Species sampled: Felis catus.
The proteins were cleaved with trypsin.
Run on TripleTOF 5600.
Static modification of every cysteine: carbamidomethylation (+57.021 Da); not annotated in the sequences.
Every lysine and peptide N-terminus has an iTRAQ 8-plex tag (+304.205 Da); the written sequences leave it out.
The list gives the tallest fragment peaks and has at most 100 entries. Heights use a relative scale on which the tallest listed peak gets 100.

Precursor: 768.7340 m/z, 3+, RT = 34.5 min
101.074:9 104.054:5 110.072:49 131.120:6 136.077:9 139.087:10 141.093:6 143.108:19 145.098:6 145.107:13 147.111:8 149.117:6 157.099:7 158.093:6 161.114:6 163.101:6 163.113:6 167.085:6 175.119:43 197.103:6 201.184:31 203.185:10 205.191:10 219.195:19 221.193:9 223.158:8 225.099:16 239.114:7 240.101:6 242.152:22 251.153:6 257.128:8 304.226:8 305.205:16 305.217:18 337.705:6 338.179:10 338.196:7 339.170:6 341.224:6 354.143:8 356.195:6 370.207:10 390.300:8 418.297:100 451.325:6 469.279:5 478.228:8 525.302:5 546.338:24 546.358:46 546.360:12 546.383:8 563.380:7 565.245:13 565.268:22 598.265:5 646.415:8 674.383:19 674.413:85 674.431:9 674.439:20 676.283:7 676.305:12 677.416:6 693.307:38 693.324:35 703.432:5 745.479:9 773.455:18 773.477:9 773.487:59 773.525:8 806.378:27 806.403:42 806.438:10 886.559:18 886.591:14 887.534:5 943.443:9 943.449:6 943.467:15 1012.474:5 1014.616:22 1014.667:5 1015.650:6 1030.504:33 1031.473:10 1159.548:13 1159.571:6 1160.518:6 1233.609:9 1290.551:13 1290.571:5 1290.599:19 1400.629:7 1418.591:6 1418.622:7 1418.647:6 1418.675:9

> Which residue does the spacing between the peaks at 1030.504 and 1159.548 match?
The separation is 129.044, consistent with glutamate (E) at residue mass 129.043.

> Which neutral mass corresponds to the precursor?
It is 2303.180 Da, since (m/z − 1.00728) × 3 gives that value.

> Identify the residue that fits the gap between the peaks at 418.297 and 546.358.
They sit 128.061 apart, and that matches glutamine (Q) (residue mass 128.059).

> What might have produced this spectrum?
LQQVLQMESHIQSTSDR
Probability: 0.99

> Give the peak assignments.
imm M (104.054); imm H (110.072); y1-17 (158.093); y1 (175.119); internal-SH-28 (197.103); internal-HI-28 (223.158); internal-SH (225.099); internal-LQ (242.152); internal-HI (251.153); internal-ESH (354.143); internal-QQV (356.195); a1 (390.300); b1 (418.297); internal-QQVL (469.279); y4 (478.228); b2 (546.358); y5 (565.268); a3 (646.415); b3 (674.413); y6-17 (676.283); y6 (693.324); b4 (773.487); y7 (806.403); b11^2 (806.438); b5 (886.559); y8 (943.467); y9-18 (1012.474); b6 (1014.616); y9 (1030.504); y10 (1159.548); y11 (1290.571); y12-18 (1400.629); y12 (1418.622)